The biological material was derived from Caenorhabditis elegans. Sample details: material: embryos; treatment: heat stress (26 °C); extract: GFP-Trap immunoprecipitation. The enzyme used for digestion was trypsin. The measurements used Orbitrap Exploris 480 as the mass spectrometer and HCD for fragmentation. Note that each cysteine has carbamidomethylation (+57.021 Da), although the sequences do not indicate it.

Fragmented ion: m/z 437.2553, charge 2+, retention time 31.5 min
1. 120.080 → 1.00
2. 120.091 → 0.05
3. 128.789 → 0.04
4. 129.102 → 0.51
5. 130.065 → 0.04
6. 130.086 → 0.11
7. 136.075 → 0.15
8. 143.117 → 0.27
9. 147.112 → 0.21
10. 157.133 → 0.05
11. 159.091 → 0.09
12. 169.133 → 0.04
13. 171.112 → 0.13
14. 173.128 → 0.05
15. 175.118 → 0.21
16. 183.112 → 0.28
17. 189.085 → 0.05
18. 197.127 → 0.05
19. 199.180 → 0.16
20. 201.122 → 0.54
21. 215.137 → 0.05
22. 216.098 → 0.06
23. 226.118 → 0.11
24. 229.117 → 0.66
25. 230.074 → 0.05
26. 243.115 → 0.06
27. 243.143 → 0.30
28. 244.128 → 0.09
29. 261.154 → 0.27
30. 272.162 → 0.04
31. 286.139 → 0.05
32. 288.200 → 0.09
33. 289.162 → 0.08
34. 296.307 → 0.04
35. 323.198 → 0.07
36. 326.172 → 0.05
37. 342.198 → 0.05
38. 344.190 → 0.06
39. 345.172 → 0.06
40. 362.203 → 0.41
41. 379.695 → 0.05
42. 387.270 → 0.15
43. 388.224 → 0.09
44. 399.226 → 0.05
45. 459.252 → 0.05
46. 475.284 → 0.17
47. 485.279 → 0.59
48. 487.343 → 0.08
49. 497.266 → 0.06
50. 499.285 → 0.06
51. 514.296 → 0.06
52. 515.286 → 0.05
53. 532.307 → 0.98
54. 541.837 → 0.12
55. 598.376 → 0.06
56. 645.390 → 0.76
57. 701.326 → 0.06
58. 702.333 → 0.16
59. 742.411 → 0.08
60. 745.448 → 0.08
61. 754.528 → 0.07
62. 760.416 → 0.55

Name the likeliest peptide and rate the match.
LDIGLTNK
Chance of being right: 0.99

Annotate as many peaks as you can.
147.11 y1; 261.15 y2; 362.20 y3; 475.28 y4; 532.31 y5; 645.39 y6; 323.20 y6++; 760.42 y7; 229.12 b2; 342.20 b3; 399.23 b4; 129.10 y1-H2O; 130.09 y1-NH3; 243.14 y2-H2O; 244.13 y2-NH3; 344.19 y3-H2O; 345.17 y3-NH3; 514.30 y5-H2O; 742.41 y7-H2O; 201.12 a2; 143.12 internal-IG-CO; 171.11 internal-IG; 197.13 internal-LT-H2O; 215.14 internal-LT; 216.10 internal-TN; 286.14 internal-DIG

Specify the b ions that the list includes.
b2, b3 and b4.

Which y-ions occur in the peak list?
y1, y2, y3, y4, y5, y6 and y7.

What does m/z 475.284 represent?
The ion observed at m/z 475.284 is y4. It represents the last 4 residues (LTNK), charge 1+.

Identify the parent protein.
PAP-associated domain-containing protein (C07D10.5, Q17780), residues 311 to 318.